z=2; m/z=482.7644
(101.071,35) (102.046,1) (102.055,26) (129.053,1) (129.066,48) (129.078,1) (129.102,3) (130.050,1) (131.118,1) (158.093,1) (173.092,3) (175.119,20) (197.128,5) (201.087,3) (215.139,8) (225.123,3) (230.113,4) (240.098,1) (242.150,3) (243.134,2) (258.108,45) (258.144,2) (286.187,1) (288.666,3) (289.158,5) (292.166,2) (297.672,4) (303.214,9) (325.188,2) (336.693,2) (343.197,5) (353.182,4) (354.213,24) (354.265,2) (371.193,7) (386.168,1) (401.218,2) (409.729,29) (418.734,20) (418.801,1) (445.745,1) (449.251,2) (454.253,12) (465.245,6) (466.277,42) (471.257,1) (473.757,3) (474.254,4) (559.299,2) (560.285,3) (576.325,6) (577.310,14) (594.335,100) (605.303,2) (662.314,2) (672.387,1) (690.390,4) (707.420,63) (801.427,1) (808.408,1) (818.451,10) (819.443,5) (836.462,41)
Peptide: GAEIQYKR, probability 0.99
Elemental formula: C42H69N13O13
Mass error: +0.5 ppm
Share of listed intensity explained: 93%
Bonds covered: 7 of 7
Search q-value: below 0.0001
Observed mass: 963.514 Da
Residues whose order the peaks leave open: none
Annotation:
y1 175.119
y2 303.214
y3 466.277
y4 594.335
y4²⁺ 297.672
y5 707.420
y5²⁺ 354.213
y6 836.462
y6²⁺ 418.734
y7²⁺ 454.253
b2 129.066
b3 258.108
b4 371.193
b6 662.314
y1-NH3 158.093
y2-NH3 286.187
y3-NH3 449.251
y4-H2O 576.325
y4-NH3 577.310
y4-NH3²⁺ 289.158
y5-NH3 690.390
y6-H2O 818.451
y6-NH3 819.443
y6-H2O²⁺ 409.729
b3-H2O 240.098
b4-H2O 353.182
a2 101.071
a3 230.113
a4 343.197
parent-H2O²⁺ 473.757
parent-NH3²⁺ 474.254
int. AE-CO 173.092
int. AE 201.087
int. EI-CO 215.139
int. EI-H2O 225.123
int. IQ 242.150
int. EI 243.134
int. YK 292.166
imm. E 102.055

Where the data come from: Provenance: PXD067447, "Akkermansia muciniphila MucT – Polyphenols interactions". Organism(s): Akkermansia muciniphila ATCC BAA-835. Digestion of the proteins employed trypsin. MS instrument: Orbitrap Exploris 480 | fragmentation: HCD.